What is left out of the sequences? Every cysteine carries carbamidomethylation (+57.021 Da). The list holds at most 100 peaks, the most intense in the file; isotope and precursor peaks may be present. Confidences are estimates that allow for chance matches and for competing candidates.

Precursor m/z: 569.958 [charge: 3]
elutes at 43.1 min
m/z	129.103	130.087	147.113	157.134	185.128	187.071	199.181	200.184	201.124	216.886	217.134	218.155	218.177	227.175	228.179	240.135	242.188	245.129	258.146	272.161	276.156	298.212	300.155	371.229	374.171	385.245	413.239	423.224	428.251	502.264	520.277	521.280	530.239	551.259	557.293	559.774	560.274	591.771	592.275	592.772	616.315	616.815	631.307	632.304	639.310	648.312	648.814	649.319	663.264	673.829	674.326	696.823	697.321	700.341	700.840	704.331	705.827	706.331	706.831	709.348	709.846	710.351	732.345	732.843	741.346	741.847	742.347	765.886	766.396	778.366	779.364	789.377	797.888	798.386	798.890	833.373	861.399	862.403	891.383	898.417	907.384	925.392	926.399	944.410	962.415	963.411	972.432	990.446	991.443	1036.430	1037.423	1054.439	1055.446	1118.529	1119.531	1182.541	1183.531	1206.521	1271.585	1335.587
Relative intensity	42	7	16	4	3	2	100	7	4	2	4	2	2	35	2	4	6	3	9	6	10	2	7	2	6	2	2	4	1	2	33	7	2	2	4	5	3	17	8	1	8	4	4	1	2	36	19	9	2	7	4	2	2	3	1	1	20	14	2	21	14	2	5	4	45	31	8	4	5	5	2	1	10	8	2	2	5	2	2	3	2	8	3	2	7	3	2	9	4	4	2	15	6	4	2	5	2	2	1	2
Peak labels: y1 +K = 147.11; y2 +E = 276.16; y3 +F = 423.22; y4 +P = 520.28; y6 +EE = 778.37; y7 +M(ox) = 925.39; y8 +E = 1054.44; y9 +K = 1182.54; y9^2 = 591.77; y10^2 +L = 648.31; y11^2 +N(deam) = 705.83; y12^2 +A = 741.35; y13^2 +L = 797.89; b2 +LL = 227.18; b3 +A = 298.21; b4 +N(deam) = 413.24; y1-H2O = 129.10; y1-NH3 = 130.09; y2-H2O = 258.15; y4-H2O = 502.26; y5-H2O = 631.31; y7-CH4SO = 861.40; y7-H2O = 907.38; y8-CH4SO = 990.45; y8-H2O = 1036.43; y9-CH4SO^2 = 559.77; y10-CH4SO^2 = 616.32; y10-H2O^2 = 639.31; y11-CH4SO^2 = 673.83; y11-H2O^2 = 696.82; y12-CH4SO^2 = 709.35; y12-H2O^2 = 732.35; y13-CH4SO^2 = 765.89; y13-NH3^2 = 789.38; a2 = 199.18; a4 = 385.25; LA-CO internal = 157.13; LA internal = 185.13; AN(deam) internal = 187.07; PF-CO internal = 217.13; LK internal = 242.19; PF internal = 245.13; LAN(deam) internal = 300.16; LKE internal = 371.23; EPF internal = 374.17; AN(deam)LK internal = 428.25; a2 13C = 200.18; b2 13C = 228.18; y4 13C = 521.28; y9-CH4SO^2 13C = 560.27; y9^2 13C = 592.28; y9^2 13C2 = 592.77; y10-CH4SO^2 13C = 616.82; y5-H2O 13C = 632.30; y10^2 13C = 648.81; y10^2 13C2 = 649.32; y11-CH4SO^2 13C = 674.33; y11-H2O^2 13C = 697.32; y11^2 13C = 706.33; y11^2 13C2 = 706.83; y12-CH4SO^2 13C = 709.85; y12-CH4SO^2 13C2 = 710.35; y12-H2O^2 13C = 732.84; y12^2 13C = 741.85; y12^2 13C2 = 742.35; y6 13C = 779.36; y13^2 13C = 798.39; y13^2 13C2 = 798.89; y7-CH4SO 13C = 862.40; y7 13C = 926.40; y8-CH4SO 13C = 991.44; y8 13C = 1055.45
Ranked matches:
- LLAN(deam)LKEM(ox)EEPFEK - 0.99
PTMs: deamidation on N4 and oxidation on M8 | Formula: C76H122N16O26S | Theoretical neutral mass: 1706.8437 Da | Bond coverage: 12 of 13 | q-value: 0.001 | Organism: Homo sapiens | Precursor neutral mass: 1706.852 Da | Residues whose order the peaks leave open: none

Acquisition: The sample was sourced from Homo sapiens. Protease used: trypsin. Data were collected with HCD fragmentation on Q Exactive.